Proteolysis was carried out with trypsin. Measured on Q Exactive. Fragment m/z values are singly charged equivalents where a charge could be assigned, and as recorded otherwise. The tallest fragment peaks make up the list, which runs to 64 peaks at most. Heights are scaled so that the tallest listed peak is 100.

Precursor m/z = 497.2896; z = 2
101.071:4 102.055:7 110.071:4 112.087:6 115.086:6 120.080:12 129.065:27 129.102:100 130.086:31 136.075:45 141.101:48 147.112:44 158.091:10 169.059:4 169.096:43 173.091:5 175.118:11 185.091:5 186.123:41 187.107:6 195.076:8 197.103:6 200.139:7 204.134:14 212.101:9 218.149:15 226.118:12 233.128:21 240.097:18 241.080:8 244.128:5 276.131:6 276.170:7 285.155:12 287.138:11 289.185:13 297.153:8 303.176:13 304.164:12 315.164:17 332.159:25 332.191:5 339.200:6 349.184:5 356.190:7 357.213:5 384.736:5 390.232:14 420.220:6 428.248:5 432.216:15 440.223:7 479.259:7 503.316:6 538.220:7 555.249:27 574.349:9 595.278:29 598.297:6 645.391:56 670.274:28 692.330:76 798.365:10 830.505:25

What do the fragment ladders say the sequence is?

The precursor appears at m/z 497.2896 with charge 2+; its neutral mass is 992.565 Da.

y series, read from the C-terminus, starting from water plus a proton (19.018):
y1 147.112: +128.094 = K
y2 218.149: +71.037 = A
y3 289.185: +71.036 = A
y4 390.232: +101.047 = T
y5 503.316: +113.084 = L/I
y6 574.349: +71.033 = A
y7 645.391: +71.042 = A
y8 830.505: +185.114 = K(+57.02)
Interval from the last y ion to the full peptide (MH+): 163.07 = Y

Start at 1.007 (a proton) and follow the b series from the N-terminus:
b 349.184: +348.177 = a stretch that the mass alone does not identify
b 420.220: +71.036 = A

The matched peptide reads YK[Carbamidomethyl]AAITAAK and has a calculated mass of 992.565 Da. The masses do not tell L from I, so that choice is not read from the ladders.

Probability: 0.90
Fragment matches: 129.10: y1-H2O; 130.09: y1-NH3; 136.08: immonium Y; 147.11: y1; 187.11: y4-NH3++; 200.14: y2-H2O; 218.15: y2; 226.12: internal TAA-H2O; 244.13: internal TAA; 289.19: y3; 332.16: b2-NH3; 349.18: b2; 357.21: internal AAIT; 390.23: y4; 420.22: b3; 503.32: y5; 574.35: y6; 645.39: y7; 830.51: y8